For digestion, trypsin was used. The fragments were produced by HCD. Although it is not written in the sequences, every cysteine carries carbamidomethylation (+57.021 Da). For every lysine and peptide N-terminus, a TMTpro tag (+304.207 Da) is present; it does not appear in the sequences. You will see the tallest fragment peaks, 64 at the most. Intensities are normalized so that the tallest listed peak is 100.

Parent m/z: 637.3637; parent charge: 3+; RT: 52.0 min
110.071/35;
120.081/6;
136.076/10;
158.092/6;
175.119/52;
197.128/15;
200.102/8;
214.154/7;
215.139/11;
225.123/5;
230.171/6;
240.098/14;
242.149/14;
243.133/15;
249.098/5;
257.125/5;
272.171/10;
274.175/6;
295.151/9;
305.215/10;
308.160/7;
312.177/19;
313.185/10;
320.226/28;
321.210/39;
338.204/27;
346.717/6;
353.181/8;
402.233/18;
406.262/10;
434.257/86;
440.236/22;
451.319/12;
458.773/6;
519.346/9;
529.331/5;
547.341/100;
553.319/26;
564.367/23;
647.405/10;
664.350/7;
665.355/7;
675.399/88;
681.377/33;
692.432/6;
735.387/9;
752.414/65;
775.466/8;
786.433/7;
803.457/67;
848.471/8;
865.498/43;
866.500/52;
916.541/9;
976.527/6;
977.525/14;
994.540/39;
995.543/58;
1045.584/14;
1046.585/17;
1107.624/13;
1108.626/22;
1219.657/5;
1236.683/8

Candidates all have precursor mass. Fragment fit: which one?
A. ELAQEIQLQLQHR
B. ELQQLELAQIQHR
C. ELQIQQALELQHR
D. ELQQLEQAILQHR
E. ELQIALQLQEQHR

B. b and y ions matched in the spectrum: 7 for A, 15 for B, 10 for C, 13 for D and 6 for E.

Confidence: near certain, 99%
Fragment assignments: 175.12 [y1]; 312.18 [y2]; 440.24 [y3]; 553.32 [y4]; 681.38 [y5]; 752.41 [y6]; 865.50 [y7]; 994.54 [y8]; 1107.62 [y9]; 434.26 [b1]; 547.34 [b2]; 675.40 [b3]; 803.46 [b4]; 916.54 [b5]; 1045.58 [b6]; 158.09 [y1-NH3]; 295.15 [y2-NH3]; 664.35 [y5-NH3]; 735.39 [y6-NH3]; 848.47 [y7-NH3]; 976.53 [y8-H2O]; 529.33 [b2-H2O]; 786.43 [b4-NH3]; 406.26 [a1]; 519.35 [a2]; 647.41 [a3]; 775.47 [a4]; 200.10 [int. AQ]; 214.15 [int. LQ-CO]; 215.14 [int. LE-CO]; 225.12 [int. LE-H2O]; 242.15 [int. LQ]; 243.13 [int. LE]; 257.13 [int. QQ]; 313.19 [int. LAQ]; 110.07 [immonium H]; 305.22 [cleaved tag]; 1046.59 [b6+i]